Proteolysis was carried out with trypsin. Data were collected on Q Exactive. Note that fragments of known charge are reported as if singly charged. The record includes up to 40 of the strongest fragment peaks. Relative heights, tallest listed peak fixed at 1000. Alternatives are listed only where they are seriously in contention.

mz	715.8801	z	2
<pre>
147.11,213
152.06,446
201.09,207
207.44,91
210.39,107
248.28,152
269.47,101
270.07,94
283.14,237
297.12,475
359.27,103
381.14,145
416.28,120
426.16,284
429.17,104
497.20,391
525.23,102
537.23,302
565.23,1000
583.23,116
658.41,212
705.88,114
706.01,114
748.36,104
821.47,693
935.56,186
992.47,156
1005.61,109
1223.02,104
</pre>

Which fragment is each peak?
{"147.11": "y1 +K", "359.27": "y3 +IV", "416.28": "y4 +G", "658.41": "y6 +EL", "821.47": "y7 +Y", "1005.61": "y9 +AL", "297.12": "b3 +(-17.03)-QNA", "426.16": "b4 +E", "497.20": "b5 +A"}

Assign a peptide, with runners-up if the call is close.
(-17.03)-QNAEALYELGIVK
Confidence: confident
Next best: none

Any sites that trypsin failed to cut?
No, none.

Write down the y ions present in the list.
y1, y3, y4, y6, y7 and y9.